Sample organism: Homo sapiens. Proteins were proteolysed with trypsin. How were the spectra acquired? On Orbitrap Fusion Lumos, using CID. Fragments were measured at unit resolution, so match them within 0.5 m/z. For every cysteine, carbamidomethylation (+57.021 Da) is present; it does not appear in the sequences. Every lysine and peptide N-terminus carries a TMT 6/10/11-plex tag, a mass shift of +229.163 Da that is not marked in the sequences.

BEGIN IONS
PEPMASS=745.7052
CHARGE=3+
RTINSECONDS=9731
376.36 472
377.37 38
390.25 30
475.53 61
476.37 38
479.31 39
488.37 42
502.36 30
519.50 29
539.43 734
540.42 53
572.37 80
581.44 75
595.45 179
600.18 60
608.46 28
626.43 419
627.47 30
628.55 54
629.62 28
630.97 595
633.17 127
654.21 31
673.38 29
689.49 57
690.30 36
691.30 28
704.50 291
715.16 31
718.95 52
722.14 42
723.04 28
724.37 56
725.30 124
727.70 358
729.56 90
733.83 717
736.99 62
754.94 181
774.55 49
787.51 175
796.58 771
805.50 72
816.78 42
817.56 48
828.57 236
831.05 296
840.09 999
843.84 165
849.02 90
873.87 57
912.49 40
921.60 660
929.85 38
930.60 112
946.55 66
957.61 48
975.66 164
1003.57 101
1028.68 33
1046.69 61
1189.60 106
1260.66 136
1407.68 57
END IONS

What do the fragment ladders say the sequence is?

Since the precursor at m/z 745.7052 has charge 3+, its neutral mass is 2234.094 Da.

The y-ion series, read from the C-terminus, with a start of 19.018 (water plus a proton):
y1 376.36: +357.34 = K(+229.16)
y2 539.43: +163.07 = Y
y3 626.43: +87.00 = S
y4 727.70: +101.27 = T
y5 828.57: +100.87 = T
y6 975.66: +147.09 = F
y7 1046.69: +71.03 = A
Beyond the last y ion, up to the whole peptide (MH+): 1188.41 = residues not identified by this step

Reading the b ions from the N-terminus, with a proton (1.007) as the start:
b1 390.25: +389.24 = C(+57.02) with the terminal +229.16
b ion 729.56: +339.31 = residues not identified by this step
b ion 946.55: +216.99 = perhaps C(+57.02) + G (order unknown)
b ion 1003.57: +57.02 = G
b ion 1189.60: +186.03 = W
b ion 1260.66: +71.06 = A
b ion 1407.68: +147.02 = F

Result: C[339.31][216.99]GWAFTTSYK, incomplete where a mass is shown.

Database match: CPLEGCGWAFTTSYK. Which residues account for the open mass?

PLE weighs 339.179, for the gap of 339.31.
GC[Carbamidomethyl] weighs 217.052, for the gap of 216.99.
The peptide's calculated mass is 2234.091 Da.

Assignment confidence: 0.99
Explained peaks: [(840.09, "b13-H2O++"), (796.58, "b12-H2O++"), (539.43, "y2"), (921.60, "b14-H2O++"), (630.97, "b9++"), (376.36, "y1"), (626.43, "y3"), (727.70, "y4"), (704.50, "b10++"), (828.57, "y5"), (754.94, "b11++"), (595.45, "b8++"), (975.66, "y6"), (1260.66, "b9"), (725.30, "y10++"), (930.60, "b14++"), (1189.60, "b8"), (1003.57, "b7"), (729.56, "b4"), (849.02, "b13++"), (572.37, "a3"), (805.50, "b12++"), (946.55, "b6"), (1046.69, "y7"), (1407.68, "b10"), (540.42, "y2 iso1"), (957.61, "y6-H2O"), (488.37, "y6++"), (377.37, "y1 iso1"), (1028.68, "y7-H2O"), (627.47, "y3 iso1"), (502.36, "b7++"), (390.25, "b1")]